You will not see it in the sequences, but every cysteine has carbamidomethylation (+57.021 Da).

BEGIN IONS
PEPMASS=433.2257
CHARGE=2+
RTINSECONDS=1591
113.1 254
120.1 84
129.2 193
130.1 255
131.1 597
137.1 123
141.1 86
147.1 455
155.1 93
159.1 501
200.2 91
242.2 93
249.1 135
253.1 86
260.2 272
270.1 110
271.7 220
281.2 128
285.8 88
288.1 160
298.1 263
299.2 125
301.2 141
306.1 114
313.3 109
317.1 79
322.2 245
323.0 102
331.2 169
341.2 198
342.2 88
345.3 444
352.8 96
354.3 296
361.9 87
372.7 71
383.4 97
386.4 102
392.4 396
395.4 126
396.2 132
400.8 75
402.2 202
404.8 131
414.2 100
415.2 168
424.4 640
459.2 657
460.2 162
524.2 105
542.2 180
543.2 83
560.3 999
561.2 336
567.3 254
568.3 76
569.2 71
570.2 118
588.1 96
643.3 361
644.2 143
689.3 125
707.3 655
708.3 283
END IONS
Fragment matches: 147.1 [y1 +K] | 260.2 [y2 +L] | 331.2 [y3 +A] | 402.2 [y4 +A] | 459.2 [y5 +G] | 560.3 [y6 +T] | 707.3 [y7 +M(ox)] | 354.3 [y7++] | 404.8 [y8++ +T] | 159.1 [b2 +GT] | 306.1 [b3 +M(ox)] | 542.2 [y6-H2O] | 689.3 [y7-H2O] | 141.1 [b2-H2O] | 288.1 [b3-H2O] | 588.1 [b7-H2O] | 131.1 [a2] | 424.4 [parent-H2O++] | 460.2 [y5 13C] | 561.2 [y6 13C] | 708.3 [y7 13C]
Assignment: GTM(ox)TGAALK
Estimated confidence: very strong, 99%
Lower-ranked matches: nothing close
Chemical formula: C35H64N10O13S
Calculated monoisotopic mass: 864.4375 Da
Mass error: -0.8 ppm
Matched intensity: 53%
Bond coverage: 8 of 8
Neutral mass: 864.437 Da
Residues the ladder does not order: none

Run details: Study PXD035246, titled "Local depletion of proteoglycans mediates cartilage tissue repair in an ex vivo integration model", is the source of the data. The sample originates from Sus scrofa domesticus. Sample details: material: articular cartilage explant; medium: SILAC DMEM with 10% dialyzed FBS, heavy arginine and lysine. The digestion used trypsin. Run on Orbitrap Fusion Lumos, fragmented with HCD. Low-resolution MS/MS; allow 0.5 m/z on fragment masses.